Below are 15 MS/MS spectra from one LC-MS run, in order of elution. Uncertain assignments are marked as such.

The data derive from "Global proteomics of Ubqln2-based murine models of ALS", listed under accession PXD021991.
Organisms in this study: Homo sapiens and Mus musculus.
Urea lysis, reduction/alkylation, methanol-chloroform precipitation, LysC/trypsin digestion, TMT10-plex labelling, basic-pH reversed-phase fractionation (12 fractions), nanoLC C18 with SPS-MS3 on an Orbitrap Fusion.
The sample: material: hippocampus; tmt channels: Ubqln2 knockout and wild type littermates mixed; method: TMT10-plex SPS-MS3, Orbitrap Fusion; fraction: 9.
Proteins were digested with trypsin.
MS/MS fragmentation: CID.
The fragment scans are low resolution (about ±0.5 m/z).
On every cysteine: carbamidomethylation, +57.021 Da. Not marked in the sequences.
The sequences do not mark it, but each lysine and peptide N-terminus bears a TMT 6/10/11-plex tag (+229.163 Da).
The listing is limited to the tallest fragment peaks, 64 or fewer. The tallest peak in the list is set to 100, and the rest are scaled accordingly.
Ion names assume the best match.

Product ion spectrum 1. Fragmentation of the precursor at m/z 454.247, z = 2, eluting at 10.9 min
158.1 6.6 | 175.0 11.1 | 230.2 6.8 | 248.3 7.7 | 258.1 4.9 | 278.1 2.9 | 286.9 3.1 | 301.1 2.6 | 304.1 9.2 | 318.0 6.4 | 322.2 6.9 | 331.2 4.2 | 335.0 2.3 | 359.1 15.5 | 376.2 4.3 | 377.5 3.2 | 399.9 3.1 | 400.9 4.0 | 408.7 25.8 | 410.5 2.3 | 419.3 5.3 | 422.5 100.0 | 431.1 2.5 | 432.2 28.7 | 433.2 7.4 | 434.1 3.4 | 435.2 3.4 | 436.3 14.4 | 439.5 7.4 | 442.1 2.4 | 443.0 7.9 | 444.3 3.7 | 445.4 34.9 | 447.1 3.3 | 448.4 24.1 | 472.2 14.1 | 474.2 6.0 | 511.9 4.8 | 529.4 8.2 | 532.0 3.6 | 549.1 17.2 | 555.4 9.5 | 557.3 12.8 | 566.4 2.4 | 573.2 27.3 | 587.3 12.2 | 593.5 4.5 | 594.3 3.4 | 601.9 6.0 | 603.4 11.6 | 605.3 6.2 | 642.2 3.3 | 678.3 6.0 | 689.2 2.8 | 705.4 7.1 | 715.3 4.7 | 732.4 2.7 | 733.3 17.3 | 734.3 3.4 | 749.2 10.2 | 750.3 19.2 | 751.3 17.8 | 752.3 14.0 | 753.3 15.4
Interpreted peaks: nothing assigned
Candidate: unassigned

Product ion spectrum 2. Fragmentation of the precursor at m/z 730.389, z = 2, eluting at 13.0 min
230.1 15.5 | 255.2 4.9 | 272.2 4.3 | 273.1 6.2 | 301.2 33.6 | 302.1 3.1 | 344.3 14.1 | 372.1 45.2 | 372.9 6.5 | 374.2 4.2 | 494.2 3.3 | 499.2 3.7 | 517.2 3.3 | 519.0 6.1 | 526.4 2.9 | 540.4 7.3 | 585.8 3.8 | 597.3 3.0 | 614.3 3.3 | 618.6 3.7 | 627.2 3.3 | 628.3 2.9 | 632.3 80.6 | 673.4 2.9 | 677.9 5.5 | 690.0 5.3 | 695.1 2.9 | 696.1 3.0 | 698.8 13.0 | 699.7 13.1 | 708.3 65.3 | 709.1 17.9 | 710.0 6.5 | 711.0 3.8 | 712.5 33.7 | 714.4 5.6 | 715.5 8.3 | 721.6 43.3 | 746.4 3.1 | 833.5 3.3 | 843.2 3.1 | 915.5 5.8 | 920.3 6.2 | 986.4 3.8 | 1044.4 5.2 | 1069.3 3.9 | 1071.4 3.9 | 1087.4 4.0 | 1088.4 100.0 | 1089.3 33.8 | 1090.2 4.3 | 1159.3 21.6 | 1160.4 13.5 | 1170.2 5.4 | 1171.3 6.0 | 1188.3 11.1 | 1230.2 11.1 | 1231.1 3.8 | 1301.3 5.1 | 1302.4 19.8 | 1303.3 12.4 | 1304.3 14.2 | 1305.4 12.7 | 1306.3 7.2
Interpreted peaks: 272.2 is y(2), 273.1 is a(1), 301.2 is b(1), 344.3 is a(2), 372.1 is b(2), 627.2 is b(5), 696.1 is b(6)-H2O, 714.4 is b(6), 721.6 is precursor-H2O^2, 746.4 is y(7), 915.5 is b(8), 920.3 is y(9), 986.4 is b(9), 1069.3 is b(10)-H2O, 1071.4 is y(11)-NH3, 1087.4 is b(10), 1088.4 is y(11), 1089.3 is y(11) isotope, 1159.3 is y(12), 1160.4 is y(12) isotope, 1188.3 is b(11)
Candidate: AAPASSSNATTPR (confident)

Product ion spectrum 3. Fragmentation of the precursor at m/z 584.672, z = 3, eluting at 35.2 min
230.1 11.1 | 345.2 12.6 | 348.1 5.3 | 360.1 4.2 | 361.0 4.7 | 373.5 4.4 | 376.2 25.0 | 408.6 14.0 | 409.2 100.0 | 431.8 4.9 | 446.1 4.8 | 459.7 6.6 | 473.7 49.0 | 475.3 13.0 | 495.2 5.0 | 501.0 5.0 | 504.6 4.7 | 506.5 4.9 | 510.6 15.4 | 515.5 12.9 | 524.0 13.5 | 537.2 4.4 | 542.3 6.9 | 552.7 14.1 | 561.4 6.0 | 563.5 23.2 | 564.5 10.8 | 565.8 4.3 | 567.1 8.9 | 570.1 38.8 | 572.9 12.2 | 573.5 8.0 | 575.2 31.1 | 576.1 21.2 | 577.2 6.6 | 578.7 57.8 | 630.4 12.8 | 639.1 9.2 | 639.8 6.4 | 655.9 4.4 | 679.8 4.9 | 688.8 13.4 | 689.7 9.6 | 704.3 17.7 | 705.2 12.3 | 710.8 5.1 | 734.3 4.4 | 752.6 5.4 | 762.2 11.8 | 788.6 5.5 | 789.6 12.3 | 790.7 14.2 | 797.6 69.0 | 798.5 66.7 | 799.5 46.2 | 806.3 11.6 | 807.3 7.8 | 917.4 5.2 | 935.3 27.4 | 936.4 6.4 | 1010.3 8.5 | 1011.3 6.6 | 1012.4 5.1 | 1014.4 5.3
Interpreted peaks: 345.2 is b(1), 376.2 is y(1), 409.2 is b(3)^2, 473.7 is b(4)^2, 475.3 is y(2), 578.7 is precursor-H2O^3, 630.4 is b(7)-H2O^2, 639.1 is b(7)^2, 688.8 is b(8)^2, 704.3 is y(8)^2, 806.3 is y(5), 935.3 is y(6), 936.4 is y(6) isotope
Candidate: DKDETETVK (confident)

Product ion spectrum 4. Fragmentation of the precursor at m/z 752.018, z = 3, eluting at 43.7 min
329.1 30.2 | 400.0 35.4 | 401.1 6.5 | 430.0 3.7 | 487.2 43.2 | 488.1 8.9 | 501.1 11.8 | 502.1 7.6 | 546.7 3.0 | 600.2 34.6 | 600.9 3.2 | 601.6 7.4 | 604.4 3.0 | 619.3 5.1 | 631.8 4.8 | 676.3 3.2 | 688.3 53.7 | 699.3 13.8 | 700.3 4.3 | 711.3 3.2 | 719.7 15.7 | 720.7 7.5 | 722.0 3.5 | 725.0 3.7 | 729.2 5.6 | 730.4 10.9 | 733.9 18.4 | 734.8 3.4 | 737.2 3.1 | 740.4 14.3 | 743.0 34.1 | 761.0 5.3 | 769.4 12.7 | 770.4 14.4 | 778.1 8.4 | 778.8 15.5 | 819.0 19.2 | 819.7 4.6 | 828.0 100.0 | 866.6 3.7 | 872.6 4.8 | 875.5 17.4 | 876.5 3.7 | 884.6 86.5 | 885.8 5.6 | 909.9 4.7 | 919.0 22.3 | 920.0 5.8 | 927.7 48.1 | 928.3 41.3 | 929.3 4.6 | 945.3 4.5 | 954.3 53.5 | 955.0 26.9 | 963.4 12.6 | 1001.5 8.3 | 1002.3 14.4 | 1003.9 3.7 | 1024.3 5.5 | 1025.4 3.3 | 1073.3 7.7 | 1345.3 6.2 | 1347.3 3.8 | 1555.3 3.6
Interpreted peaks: 329.1 is y(3), 400.0 is y(4), 401.1 is y(4) isotope, 487.2 is y(5), 488.1 is y(5) isotope, 600.2 is y(6), 619.3 is b(4), 699.3 is y(7), 700.3 is y(7) isotope, 729.2 is y(16)-H2O^2, 733.9 is b(13)-H2O^2, 743.0 is b(13)^2, 769.4 is b(14)-H2O^2, 770.4 is y(8), 778.8 is b(14)^2, 828.0 is b(15)^2, 875.5 is b(16)-H2O^2, 884.6 is b(16)^2, 919.0 is b(17)-H2O^2, 927.7 is b(17)^2, 954.3 is b(18)-H2O^2, 963.4 is b(18)^2, 1024.3 is b(8), 1025.4 is b(8) isotope
Candidate: ACSACSGTSGDNSAVISAPGR (fairly confident)

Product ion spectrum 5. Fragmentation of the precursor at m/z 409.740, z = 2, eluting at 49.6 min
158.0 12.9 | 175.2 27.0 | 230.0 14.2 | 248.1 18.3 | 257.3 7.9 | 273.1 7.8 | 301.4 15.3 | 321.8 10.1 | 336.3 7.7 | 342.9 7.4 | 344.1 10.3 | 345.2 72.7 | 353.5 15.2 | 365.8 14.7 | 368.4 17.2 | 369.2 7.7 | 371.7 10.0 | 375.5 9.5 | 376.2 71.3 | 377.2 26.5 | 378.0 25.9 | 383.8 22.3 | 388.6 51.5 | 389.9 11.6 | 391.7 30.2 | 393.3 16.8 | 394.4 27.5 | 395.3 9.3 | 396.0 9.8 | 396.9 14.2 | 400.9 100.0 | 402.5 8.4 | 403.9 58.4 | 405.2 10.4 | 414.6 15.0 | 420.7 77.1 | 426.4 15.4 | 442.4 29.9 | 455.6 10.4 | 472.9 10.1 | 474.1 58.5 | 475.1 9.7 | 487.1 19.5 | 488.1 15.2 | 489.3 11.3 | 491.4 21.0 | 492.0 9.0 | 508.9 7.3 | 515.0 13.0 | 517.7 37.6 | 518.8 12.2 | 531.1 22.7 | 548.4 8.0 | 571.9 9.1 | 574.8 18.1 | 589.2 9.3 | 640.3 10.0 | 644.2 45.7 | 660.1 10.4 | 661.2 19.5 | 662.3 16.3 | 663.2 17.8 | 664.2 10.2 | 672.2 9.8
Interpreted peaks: nothing assigned
Candidate: not identified

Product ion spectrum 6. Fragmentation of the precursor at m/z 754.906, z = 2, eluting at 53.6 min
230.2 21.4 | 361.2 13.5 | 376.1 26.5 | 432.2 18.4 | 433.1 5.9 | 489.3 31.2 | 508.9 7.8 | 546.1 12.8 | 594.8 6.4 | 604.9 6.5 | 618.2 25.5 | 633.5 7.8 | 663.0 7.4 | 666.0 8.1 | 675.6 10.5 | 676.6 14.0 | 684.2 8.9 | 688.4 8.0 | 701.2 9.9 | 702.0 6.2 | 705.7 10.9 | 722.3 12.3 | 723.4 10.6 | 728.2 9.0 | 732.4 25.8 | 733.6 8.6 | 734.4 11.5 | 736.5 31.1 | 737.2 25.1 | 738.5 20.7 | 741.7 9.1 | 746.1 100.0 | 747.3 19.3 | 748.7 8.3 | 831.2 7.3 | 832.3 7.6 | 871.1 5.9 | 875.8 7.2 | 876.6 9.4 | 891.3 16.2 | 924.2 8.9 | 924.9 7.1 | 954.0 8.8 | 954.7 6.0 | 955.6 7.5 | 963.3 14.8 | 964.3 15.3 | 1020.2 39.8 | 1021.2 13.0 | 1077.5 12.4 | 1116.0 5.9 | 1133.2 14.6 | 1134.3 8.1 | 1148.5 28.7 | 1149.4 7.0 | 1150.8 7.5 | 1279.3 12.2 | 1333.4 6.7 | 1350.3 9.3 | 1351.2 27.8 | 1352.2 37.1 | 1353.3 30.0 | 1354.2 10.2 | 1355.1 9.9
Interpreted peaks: 361.2 is b(1), 376.1 is y(1), 432.2 is b(2), 433.1 is b(2) isotope, 489.3 is y(2), 546.1 is b(3), 618.2 is y(3), 746.1 is precursor-H2O^2, 876.6 is y(5), 891.3 is b(6), 963.3 is y(6), 1020.2 is b(7), 1021.2 is b(7) isotope, 1077.5 is y(7), 1133.2 is b(8), 1134.3 is b(8) isotope, 1148.5 is y(8), 1149.4 is y(8) isotope
Candidate: MANSEEELK (confident)

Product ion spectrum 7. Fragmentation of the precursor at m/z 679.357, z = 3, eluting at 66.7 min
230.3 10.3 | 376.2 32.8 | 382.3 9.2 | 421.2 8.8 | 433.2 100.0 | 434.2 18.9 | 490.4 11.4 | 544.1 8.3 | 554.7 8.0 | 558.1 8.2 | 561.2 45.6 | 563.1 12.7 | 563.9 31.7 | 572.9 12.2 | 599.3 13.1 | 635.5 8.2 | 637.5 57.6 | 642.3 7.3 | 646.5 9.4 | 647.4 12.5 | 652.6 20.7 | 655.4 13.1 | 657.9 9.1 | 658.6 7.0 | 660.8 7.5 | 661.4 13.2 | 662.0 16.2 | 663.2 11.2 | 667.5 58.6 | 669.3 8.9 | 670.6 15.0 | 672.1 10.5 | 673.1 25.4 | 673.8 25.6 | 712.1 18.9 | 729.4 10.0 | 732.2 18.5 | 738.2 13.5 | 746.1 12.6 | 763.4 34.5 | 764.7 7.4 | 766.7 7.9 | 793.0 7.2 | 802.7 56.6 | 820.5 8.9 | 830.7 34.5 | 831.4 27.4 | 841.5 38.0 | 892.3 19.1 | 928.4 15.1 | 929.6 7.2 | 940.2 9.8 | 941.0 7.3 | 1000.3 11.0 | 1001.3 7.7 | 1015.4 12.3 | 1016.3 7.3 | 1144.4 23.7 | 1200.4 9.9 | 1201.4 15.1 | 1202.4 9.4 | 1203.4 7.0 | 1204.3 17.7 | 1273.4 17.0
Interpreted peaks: 376.2 is y(1), 382.3 is y(5)^2, 433.2 is y(2), 434.2 is y(2) isotope, 544.1 is y(3)-NH3, 554.7 is y(8)^2, 561.2 is y(3), 563.9 is b(9)-H2O^2, 572.9 is b(9)^2, 599.3 is b(4), 637.5 is b(10)^2, 729.4 is b(12)-H2O^2, 738.2 is b(12)^2, 763.4 is y(5), 802.7 is b(13)^2, 830.7 is b(14)^2, 841.5 is b(6), 892.3 is y(6), 928.4 is b(7), 1015.4 is b(8), 1016.3 is b(8) isotope, 1144.4 is b(9), 1273.4 is b(10)
Candidate: GALQIESSEESDQGK (confident)

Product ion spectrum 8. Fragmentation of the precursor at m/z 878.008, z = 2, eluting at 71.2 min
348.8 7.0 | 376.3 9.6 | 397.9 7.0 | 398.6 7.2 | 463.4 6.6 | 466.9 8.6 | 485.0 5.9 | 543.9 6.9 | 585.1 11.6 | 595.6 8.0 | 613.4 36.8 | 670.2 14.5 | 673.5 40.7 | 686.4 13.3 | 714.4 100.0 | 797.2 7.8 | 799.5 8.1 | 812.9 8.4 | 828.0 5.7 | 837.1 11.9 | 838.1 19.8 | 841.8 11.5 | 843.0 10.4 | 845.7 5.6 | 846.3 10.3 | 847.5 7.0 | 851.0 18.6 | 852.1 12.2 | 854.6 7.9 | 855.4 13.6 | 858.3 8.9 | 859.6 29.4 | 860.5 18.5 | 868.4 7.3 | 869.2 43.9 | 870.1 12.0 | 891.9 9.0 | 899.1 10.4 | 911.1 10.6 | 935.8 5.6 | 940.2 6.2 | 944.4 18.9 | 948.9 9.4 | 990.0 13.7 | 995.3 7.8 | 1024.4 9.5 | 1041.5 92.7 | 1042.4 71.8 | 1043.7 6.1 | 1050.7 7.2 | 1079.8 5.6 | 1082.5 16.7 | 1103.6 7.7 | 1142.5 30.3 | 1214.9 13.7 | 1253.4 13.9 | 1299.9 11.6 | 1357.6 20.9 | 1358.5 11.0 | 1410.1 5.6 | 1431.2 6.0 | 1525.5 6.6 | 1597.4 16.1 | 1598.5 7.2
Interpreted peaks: nothing assigned
Candidate: no peptide assigned

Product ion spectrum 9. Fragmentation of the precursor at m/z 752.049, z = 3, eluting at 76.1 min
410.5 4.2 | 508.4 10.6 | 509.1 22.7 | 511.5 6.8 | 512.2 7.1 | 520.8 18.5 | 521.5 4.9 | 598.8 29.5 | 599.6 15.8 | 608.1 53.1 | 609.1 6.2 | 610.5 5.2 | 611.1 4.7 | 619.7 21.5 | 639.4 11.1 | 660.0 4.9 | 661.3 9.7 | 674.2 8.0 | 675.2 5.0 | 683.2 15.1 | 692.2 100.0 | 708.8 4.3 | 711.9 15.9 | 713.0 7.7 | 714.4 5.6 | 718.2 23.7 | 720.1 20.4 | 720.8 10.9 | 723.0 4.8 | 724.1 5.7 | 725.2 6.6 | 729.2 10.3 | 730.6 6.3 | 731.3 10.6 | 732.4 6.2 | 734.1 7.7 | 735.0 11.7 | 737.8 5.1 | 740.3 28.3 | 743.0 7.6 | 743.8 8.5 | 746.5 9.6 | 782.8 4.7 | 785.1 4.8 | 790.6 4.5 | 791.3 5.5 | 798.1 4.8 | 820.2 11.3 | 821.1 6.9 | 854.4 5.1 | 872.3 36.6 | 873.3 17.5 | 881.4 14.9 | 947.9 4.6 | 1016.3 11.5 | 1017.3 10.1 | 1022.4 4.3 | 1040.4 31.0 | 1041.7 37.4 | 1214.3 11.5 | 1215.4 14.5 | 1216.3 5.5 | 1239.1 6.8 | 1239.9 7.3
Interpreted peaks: 410.5 is y(7)^2, 512.2 is b(3)-H2O, 520.8 is b(9)^2, 598.8 is y(11)-H2O^2, 608.1 is y(11)^2, 619.7 is b(11)^2, 674.2 is b(5), 683.2 is y(13)-NH3^2 or y(13)-H2O^2, 692.2 is y(13)^2, 708.8 is b(13)-H2O^2, 718.2 is b(13)^2, 820.2 is y(7), 821.1 is y(7) isotope, 872.3 is b(7), 873.3 is b(7) isotope, 1016.3 is y(9), 1022.4 is b(9)-H2O, 1040.4 is b(9) or b(19)^2, 1214.3 is y(11)
Candidate: GQDGSPTPAPTPVCPSTSLR (fairly confident)

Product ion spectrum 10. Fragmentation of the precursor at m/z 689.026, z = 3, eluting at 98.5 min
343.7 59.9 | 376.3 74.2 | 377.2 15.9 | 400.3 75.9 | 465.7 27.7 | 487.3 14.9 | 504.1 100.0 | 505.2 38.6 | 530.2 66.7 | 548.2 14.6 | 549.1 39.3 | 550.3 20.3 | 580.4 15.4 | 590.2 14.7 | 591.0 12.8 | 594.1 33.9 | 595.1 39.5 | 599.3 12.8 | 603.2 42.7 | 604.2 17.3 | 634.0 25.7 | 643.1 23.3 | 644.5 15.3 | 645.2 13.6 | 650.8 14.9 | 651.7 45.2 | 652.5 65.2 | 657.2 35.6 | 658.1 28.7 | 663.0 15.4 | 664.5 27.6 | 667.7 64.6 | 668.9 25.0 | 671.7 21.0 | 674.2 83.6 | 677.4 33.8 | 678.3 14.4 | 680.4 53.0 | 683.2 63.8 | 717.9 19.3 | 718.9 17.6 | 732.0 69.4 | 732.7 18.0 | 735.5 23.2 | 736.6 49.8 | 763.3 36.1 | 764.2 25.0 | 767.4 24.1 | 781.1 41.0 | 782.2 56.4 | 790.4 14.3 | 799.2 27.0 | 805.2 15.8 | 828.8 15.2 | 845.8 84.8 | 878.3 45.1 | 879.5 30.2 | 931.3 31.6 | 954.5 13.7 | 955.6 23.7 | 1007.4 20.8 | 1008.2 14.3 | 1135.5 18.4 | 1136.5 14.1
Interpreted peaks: 343.7 is b(4)^2, 376.3 is y(1), 377.2 is y(1) isotope, 400.3 is b(5)^2, 465.7 is b(6)^2, 504.1 is y(2) or y(6)^2, 530.2 is b(7)^2, 549.1 is b(3), 594.1 is b(8)^2, 603.2 is y(3), 604.2 is y(3) isotope, 634.0 is y(8)^2, 651.7 is b(9)^2, 683.2 is precursor-H2O^3, 732.0 is b(10)^2, 763.3 is y(4), 781.1 is b(11)^2, 799.2 is b(5), 845.8 is b(12)^2, 878.3 is y(5), 879.5 is y(5) isotope, 1007.4 is y(6), 1008.2 is y(6) isotope, 1135.5 is y(7), 1136.5 is y(7) isotope
Candidate: TAFHLMQEDCVQK (confident)

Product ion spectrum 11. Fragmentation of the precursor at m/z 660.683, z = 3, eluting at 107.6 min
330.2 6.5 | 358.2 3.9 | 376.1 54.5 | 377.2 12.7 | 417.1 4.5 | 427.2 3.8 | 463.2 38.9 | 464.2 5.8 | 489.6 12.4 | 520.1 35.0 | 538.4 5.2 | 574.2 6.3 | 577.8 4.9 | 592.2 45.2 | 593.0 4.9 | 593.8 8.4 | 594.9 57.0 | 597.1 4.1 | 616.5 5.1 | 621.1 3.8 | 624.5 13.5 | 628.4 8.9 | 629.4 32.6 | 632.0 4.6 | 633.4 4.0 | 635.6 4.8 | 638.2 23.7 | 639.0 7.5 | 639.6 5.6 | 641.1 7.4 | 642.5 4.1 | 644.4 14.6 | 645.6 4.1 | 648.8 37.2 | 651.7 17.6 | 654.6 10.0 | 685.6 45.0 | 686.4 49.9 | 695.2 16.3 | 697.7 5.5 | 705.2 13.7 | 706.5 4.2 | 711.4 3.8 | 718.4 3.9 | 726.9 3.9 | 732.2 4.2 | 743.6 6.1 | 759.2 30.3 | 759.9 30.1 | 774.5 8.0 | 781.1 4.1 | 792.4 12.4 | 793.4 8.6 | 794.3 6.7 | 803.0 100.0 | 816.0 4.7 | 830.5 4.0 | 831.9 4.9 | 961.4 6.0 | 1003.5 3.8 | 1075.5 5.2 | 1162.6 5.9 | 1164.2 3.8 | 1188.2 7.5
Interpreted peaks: 376.1 is y(1), 377.2 is y(1) isotope, 463.2 is y(2), 464.2 is y(2) isotope, 574.2 is y(3)-H2O, 592.2 is y(3), 594.9 is b(8)^2, 624.5 is y(9)-H2O^2, 629.4 is b(9)-H2O^2, 633.4 is y(9)^2, 638.2 is b(9)^2, 654.6 is precursor-H2O^3, 695.2 is b(10)^2, 697.7 is y(10)^2, 705.2 is y(4), 759.2 is b(11)^2, 792.4 is y(5), 803.0 is b(12)^2, 961.4 is b(6), 1075.5 is b(7)
Candidate: EVQEDMNLSLESK (confident)

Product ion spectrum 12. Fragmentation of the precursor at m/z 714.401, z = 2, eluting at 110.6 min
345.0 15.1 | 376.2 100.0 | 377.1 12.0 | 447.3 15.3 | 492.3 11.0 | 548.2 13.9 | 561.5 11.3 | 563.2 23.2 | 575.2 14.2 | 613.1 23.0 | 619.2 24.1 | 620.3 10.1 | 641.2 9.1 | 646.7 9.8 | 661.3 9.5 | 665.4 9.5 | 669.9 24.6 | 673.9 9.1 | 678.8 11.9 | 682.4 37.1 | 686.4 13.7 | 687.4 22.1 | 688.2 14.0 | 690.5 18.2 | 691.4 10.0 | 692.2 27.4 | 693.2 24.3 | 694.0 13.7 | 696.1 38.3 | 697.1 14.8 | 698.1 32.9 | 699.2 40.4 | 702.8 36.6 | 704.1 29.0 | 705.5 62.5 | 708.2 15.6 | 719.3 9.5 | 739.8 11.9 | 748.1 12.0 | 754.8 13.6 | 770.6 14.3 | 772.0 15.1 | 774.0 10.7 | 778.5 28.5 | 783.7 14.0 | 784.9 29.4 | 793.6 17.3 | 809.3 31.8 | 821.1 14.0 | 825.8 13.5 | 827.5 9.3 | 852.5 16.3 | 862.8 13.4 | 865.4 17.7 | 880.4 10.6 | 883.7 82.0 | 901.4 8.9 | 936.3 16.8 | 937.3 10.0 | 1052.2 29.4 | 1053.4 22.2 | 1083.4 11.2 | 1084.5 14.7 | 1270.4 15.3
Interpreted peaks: 345.0 is b(1), 376.2 is y(1), 377.1 is y(1) isotope, 492.3 is b(2), 548.2 is y(3), 563.2 is b(3), 619.2 is y(4), 620.3 is y(4) isotope, 692.2 is b(4)-H2O, 705.5 is precursor-H2O^2, 809.3 is b(5), 865.4 is y(6), 880.4 is b(6), 936.3 is y(7), 937.3 is y(7) isotope, 1083.4 is y(8)
Candidate: DFAFVAGDK (confident)

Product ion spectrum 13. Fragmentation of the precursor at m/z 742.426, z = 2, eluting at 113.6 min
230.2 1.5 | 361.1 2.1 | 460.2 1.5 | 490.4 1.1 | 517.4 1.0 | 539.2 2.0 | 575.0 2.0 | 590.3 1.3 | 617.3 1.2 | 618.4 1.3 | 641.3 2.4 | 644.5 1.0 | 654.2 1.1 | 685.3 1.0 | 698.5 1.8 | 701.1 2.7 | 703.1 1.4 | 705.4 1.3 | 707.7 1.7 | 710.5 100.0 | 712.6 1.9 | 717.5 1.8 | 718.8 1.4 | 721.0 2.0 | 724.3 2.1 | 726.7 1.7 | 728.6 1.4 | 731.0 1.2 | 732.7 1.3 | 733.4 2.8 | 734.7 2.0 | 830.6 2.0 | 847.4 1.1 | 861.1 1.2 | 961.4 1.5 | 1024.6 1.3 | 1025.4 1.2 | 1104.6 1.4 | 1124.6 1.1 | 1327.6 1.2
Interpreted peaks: 361.1 is b(1), 733.4 is precursor-H2O^2, 830.6 is b(6)
Candidate: MVGTVIMM(+15.99)K (leaning); alternatively MVGTVIM(+15.99)MK (doubtful)
The peaks do not settle the modification site.

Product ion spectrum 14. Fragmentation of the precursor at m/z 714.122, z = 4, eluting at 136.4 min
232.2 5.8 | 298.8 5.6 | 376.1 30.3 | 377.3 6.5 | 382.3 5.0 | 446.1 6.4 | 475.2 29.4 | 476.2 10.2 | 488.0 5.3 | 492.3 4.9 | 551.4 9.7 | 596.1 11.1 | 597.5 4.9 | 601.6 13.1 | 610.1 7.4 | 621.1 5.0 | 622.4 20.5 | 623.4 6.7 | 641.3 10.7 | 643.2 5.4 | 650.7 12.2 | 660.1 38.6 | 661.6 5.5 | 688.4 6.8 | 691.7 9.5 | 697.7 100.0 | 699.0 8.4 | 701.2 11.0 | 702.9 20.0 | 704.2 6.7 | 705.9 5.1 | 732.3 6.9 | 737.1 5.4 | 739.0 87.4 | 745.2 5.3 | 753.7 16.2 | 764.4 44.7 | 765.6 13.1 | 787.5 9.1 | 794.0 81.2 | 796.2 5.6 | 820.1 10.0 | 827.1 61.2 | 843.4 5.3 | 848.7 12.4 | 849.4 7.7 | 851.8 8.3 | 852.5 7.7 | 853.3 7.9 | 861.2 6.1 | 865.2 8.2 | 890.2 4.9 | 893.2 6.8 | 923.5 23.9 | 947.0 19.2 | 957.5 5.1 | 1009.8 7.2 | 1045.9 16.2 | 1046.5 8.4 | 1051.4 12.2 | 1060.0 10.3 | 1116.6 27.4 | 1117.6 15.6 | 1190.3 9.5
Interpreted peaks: 376.1 is y(1), 377.3 is y(1) isotope, 475.2 is y(2), 476.2 is y(2) isotope, 601.6 is y(8)^2, 610.1 is b(4)-NH3, 622.4 is y(3), 623.4 is y(3) isotope, 827.1 is b(14)^2, 893.2 is y(14)^2, 923.5 is b(7)-NH3, 957.5 is y(15)^2, 1046.5 is y(7)-H2O, 1060.0 is b(18)^2, 1116.6 is b(19)^2, 1190.3 is b(20)^2
Candidate: ENGPALEEGDPGQEHDITLFVK (fairly confident)

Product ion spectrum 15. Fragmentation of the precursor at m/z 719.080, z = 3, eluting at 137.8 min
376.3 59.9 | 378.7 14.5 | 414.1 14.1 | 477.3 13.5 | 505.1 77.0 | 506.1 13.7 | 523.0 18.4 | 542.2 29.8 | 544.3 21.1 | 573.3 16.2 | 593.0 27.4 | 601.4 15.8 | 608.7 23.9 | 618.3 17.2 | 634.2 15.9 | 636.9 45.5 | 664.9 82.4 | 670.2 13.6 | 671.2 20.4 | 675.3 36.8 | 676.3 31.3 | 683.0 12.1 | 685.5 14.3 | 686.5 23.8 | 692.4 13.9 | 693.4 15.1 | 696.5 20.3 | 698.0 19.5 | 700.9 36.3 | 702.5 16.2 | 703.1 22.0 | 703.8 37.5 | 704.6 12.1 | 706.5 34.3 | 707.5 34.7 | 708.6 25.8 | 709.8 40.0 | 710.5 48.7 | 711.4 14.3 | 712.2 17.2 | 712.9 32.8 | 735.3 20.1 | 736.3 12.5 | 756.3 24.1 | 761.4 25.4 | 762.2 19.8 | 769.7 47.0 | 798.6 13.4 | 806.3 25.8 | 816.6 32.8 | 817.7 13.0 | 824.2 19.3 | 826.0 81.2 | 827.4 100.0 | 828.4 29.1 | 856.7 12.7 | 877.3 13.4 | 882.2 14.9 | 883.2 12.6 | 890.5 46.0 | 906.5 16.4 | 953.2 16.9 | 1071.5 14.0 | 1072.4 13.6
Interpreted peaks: 376.3 is y(1), 505.1 is y(2), 506.1 is y(2) isotope, 618.3 is y(3), 664.9 is y(11)^2, 675.3 is b(13)^2, 703.8 is b(14)^2, 712.9 is precursor-H2O^3, 756.3 is b(6), 769.7 is b(15)^2, 806.3 is y(5), 826.0 is b(16)^2, 827.4 is b(7), 828.4 is b(7) isotope, 877.3 is y(6) or y(16)^2, 890.5 is b(17)^2
Candidate: TAVLAAAPGPAEAGMLEK (confident)